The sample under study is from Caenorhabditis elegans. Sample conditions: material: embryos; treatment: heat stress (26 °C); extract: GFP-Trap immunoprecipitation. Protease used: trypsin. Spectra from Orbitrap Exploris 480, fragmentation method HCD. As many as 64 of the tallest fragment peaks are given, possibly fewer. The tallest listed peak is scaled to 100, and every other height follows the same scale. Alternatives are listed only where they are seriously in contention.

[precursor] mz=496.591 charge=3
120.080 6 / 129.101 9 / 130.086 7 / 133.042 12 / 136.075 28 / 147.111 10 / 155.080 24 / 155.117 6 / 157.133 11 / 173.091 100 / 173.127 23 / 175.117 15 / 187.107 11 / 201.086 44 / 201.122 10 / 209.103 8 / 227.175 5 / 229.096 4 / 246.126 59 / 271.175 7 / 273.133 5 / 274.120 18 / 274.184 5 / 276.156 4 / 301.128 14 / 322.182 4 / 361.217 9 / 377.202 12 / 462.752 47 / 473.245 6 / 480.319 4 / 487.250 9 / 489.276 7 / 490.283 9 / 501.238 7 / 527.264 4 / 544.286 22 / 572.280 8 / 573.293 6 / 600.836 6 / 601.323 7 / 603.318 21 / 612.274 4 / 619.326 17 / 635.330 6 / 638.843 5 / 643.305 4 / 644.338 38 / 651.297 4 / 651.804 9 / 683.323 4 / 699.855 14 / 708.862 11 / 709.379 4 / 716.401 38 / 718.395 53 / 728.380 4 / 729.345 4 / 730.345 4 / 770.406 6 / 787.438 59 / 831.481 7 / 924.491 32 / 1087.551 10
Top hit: AESLYHALNQSVR (prob. 99%)
Theoretical neutral mass: 1486.7528 Da
Bonds covered: 11 of 12
From protein: Phosphoinositide 3-kinase adapter subunit (aap-1, G5EDP9)
Protein positions: 179-191
Marked peaks: 136.08 is imm(Y); 173.09 is a2; 173.13 is internal SL-CO; 175.12 is y1; 187.11 is internal SV; 201.09 is b2; 201.12 is internal SL; 209.10 is internal HA; 273.13 is internal YH-CO; 274.18 is y2; 301.13 is internal YH; 361.22 is y3; 462.75 is y8(2+); 489.28 is y4; 544.29 is y9(2+); 603.32 is y5; 635.33 is y11-H2O(2+); 644.34 is y11(2+); 699.86 is y12-H2O(2+); 708.86 is y12(2+); 716.40 is y6; 770.41 is y7-NH3; 787.44 is y7; 924.49 is y8; 1087.55 is y9